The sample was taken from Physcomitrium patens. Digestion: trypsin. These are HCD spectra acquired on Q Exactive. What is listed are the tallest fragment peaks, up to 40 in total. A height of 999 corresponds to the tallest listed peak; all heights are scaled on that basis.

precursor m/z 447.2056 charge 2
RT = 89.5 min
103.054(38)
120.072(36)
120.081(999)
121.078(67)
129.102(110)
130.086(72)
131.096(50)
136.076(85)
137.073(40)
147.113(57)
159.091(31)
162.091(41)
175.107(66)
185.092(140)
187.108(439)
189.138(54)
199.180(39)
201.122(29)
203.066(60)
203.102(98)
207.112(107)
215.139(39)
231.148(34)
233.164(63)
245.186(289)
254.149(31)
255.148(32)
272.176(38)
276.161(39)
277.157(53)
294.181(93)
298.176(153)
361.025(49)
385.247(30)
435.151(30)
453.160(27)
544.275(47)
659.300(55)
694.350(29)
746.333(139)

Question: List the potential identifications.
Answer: FSDSYFK
Match confidence: 0.99

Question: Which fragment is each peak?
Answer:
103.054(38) unknown
120.072(36) unknown
120.081(999) immonium F
121.078(67) unknown
129.102(110) y1-H2O
130.086(72) y1-NH3
131.096(50) unknown
136.076(85) immonium Y
137.073(40) unknown
147.113(57) y1
159.091(31) unknown
162.091(41) unknown
175.107(66) unknown
185.092(140) unknown
187.108(439) unknown
189.138(54) unknown
199.180(39) unknown
201.122(29) unknown
203.066(60) int SD
203.102(98) unknown
207.112(107) a2
215.139(39) unknown
231.148(34) unknown
233.164(63) unknown
245.186(289) unknown
254.149(31) unknown
255.148(32) unknown
272.176(38) unknown
276.161(39) unknown
277.157(53) y2-NH3
294.181(93) y2
298.176(153) unknown
361.025(49) unknown
385.247(30) unknown
435.151(30) unknown
453.160(27) int SDSY
544.275(47) y4
659.300(55) y5
694.350(29) unknown
746.333(139) y6

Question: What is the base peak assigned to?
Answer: Peak m/z 120.081 -> immonium F: the immonium ion of phenylalanine.

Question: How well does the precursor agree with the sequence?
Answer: Theoretical m/z = 447.2056, thus error = 0.0 ppm.

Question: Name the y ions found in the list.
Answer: y1, y2, y4, y5 and y6.